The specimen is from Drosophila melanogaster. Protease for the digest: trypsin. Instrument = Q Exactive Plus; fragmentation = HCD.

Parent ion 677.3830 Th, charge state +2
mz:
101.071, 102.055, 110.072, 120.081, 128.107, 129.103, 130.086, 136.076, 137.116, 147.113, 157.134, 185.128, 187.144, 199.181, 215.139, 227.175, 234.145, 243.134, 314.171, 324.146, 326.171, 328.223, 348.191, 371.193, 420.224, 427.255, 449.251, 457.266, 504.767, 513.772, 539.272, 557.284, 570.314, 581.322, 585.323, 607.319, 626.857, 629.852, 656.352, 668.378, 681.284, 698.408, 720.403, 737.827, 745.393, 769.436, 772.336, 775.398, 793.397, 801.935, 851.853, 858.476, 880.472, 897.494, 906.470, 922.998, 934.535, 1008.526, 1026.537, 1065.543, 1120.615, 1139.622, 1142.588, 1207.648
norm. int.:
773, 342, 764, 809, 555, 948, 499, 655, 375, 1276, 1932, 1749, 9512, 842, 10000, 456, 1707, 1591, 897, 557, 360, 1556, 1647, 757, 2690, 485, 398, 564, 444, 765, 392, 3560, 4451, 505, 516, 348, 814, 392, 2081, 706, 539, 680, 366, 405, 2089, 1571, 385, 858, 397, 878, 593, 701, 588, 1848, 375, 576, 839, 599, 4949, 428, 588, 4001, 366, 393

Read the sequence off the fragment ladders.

Charge 2+ and m/z 677.3830 put the neutral mass of the precursor at 1352.751 Da.

Beginning at water plus a proton (19.018), read the y ions from the C-terminus:
y1 147.113: +128.095 = K
y2 234.145: +87.032 = S
y3 420.224: +186.079 = W
y4 557.284: +137.060 = H
y5 656.352: +99.068 = V
y6 769.436: +113.084 = L/I
y7 897.494: +128.058 = Q
y8 1026.537: +129.043 = E
y9 1139.622: +113.085 = L/I
Going from the last y ion to the whole peptide (MH+): 214.14 = possibly L/I + T (order not shown)

b ions, from the N-terminus, starting at a proton (1.007):
b2 215.139: +214.132 = possibly L/I + T (order not shown)
b3 328.223: +113.084 = L/I
b4 457.266: +129.043 = E
b5 585.323: +128.057 = Q
b6 698.408: +113.085 = L/I
b8 934.535: +236.127 = possibly H + V (order not shown)
b9 1120.615: +186.080 = W
b10 1207.648: +87.033 = S
(MH+ - H2O) less the final b ion: 128.10 = K

These singly charged ions give only part of the sequence: [214.132]LEQLVHWSK. Each L may be isoleucine.

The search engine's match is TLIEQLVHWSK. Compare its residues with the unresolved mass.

214.132 Da is TL, whose residues add up to 214.132.
Total: 1352.745 Da calculated, 1352.751 Da from the precursor.

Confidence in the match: very high
Peak identities: 101.071 -> imm. Q, 102.055 -> imm. E, 110.072 -> imm. H, 129.103 -> y(1)-H2O, 130.086 -> y(1)-NH3, 147.113 -> y(1), 187.144 -> a(2), 199.181 -> internal LI-CO, 215.139 -> b(2), 227.175 -> internal LI, 234.145 -> y(2), 243.134 -> internal IE, 324.146 -> internal HW, 328.223 -> b(3), 371.193 -> internal IEQ, 420.224 -> y(3), 449.251 -> y(7)++, 457.266 -> b(4), 504.767 -> y(8)-H2O++, 513.772 -> y(8)++, 539.272 -> y(4)-H2O, 557.284 -> y(4), 570.314 -> y(9)++, 585.323 -> b(5), 626.857 -> y(10)++, 656.352 -> y(5), 668.378 -> prec-H2O++, 698.408 -> b(6), 769.436 -> y(6), 880.472 -> y(7)-NH3, 897.494 -> y(7), 934.535 -> b(8), 1008.526 -> y(8)-H2O, 1026.537 -> y(8), 1120.615 -> b(9), 1139.622 -> y(9), 1207.648 -> b(10)